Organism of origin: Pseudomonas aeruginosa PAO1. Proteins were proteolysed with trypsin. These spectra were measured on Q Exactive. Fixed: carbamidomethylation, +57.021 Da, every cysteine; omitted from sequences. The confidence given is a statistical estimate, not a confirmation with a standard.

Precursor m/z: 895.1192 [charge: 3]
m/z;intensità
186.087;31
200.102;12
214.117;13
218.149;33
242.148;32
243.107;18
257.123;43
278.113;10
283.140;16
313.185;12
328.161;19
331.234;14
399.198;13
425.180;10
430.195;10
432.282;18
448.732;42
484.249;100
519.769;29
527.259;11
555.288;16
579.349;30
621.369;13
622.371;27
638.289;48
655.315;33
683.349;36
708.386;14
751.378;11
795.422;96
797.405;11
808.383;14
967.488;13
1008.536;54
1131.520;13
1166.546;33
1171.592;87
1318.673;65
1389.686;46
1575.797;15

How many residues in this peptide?
It has 26 residues.

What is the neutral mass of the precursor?
The expression (m/z − 1.00728) × 3 evaluates to 2682.336 Da.

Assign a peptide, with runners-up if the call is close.
VANQNGALQAAAGQAFYNVSEFTLAK [98%]

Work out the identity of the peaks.
int(AN) (186.087); int(QA) (200.102); int(NV) (214.117); y2 (218.149); int(LQ) (242.148); int(NQ) (243.107); int(AGQ) (257.123); int(YN) (278.113); int(ALQ) (313.185); int(AAGQ) (328.161); y3 (331.234); int(FYN) (425.180); int(NVSE) (430.195); y4 (432.282); b5 (527.259); y5 (579.349); b7-NH3 (638.289); b7 (655.315); y6 (708.386); b8-NH3 (751.378); y7 (795.422); b10 (967.488); y9 (1008.536); y10 (1171.592); y11 (1318.673); y12 (1389.686)

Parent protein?
site-specific DNA-methyltransferase (adenine-specific) (PA2735, Q9I0A7), residues 71 to 96.

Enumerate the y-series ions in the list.
y2, y3, y4, y5, y6, y7, y9, y10, y11 and y12.

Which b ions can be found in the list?
b5, b7 and b10.